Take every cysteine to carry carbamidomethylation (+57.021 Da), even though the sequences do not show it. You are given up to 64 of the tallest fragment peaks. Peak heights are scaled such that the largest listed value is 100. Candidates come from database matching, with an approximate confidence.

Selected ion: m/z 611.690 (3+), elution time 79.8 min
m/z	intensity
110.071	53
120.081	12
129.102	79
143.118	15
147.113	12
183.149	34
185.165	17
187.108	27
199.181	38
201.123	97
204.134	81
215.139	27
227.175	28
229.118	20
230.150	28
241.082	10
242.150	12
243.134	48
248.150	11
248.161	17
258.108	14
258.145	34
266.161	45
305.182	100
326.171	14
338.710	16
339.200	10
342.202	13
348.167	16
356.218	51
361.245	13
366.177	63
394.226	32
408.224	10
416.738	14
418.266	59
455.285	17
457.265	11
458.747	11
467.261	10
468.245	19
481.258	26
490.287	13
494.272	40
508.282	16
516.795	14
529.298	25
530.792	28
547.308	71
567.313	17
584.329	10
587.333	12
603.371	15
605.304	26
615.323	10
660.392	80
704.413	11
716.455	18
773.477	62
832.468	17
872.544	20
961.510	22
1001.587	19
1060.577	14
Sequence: DLHKPIQEVIIELTKG
Match probability: 99%
Mods: none | Formula: C83H141N21O25 | Theoretical neutral mass: 1832.0407 Da | Explained intensity: 75% | Source protein: All-trans-retinol dehydrogenase [NAD(+)] ADH4 (ADH4, P08319) | Residues: 251-266 | Taxon: Homo sapiens | Measured neutral mass: 1832.048 Da
Peaks accounted for:
H immonium 110.071
y2-17 187.108
internal II-28 199.181
a2 201.123
y2 204.134
internal LT 215.139
internal II 227.175
b2 229.118
internal TK 230.150
internal IQ 242.150
internal IE 243.134
internal QE 258.108
internal HK 266.161
y3 305.182
internal PIQ 339.200
internal EVI 342.202
b3-18 348.167
internal IIE 356.218
b3 366.177
b7-17(2+) 408.224
b7(2+) 416.738
y4 418.266
internal EVII 455.285
internal IELT 457.265
internal PIQE 468.245
b8(2+) 481.258
b4 494.272
y5-18 529.298
b9(2+) 530.792
y5 547.308
internal PIQEV 567.313
b10(2+) 587.333
y6 660.392
b6 704.413
y7 773.477
b7 832.468
y8 872.544
b8 961.510
y9 1001.587
b9 1060.577

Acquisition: Source organism: Homo sapiens. Experimental condition: clinical group: histologically normal; time: adult; material: liver; extract: SDS-PAGE gel protein fractionation; method: gel fractionation, LTQ Orbitrap Elite; fraction: 16. Note that fragmentation was by HCD.